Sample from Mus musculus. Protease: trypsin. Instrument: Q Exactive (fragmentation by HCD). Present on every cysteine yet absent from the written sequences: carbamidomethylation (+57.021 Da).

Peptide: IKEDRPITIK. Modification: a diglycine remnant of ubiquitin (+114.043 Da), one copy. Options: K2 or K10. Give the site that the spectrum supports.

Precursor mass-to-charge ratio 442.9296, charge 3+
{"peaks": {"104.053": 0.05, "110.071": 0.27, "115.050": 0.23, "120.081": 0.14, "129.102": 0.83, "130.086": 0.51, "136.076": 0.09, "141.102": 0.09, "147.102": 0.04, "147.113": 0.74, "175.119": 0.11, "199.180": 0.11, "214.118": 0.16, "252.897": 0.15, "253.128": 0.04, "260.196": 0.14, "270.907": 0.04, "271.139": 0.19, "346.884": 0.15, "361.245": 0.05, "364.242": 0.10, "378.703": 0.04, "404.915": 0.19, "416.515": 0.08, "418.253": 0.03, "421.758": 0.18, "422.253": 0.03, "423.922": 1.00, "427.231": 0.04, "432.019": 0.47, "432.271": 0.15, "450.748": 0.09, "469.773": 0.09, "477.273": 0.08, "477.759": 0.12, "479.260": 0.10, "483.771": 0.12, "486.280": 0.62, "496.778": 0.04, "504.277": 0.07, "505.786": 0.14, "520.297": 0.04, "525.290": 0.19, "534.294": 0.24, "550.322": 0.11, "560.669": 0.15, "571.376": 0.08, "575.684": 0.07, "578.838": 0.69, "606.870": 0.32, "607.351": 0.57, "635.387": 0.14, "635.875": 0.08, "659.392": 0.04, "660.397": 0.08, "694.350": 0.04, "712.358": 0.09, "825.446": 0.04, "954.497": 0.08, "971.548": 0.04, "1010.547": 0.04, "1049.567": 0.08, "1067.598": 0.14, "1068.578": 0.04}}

y1 at 147.113, y7^2+ at 421.758 and y8^2+ at 486.280: consistent with K2, not with K10. Site = K2; peptide = IK(gg)EDRPITIK.

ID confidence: very high
Peak identities: {"129.10": "y1-H2O", "130.09": "y1-NH3", "147.11": "y1", "260.20": "y2", "361.25": "y3", "364.24": "y6^2+", "378.70": "b5^2+", "421.76": "y7^2+", "427.23": "b6^2+", "477.27": "y8-H2O^2+", "477.76": "y8-NH3^2+", "483.77": "b7^2+", "486.28": "y8^2+", "525.29": "b8-H2O^2+", "534.29": "b8^2+", "571.38": "y5", "607.35": "y9^2+", "971.55": "y8", "1049.57": "b8-H2O", "1067.60": "b8"}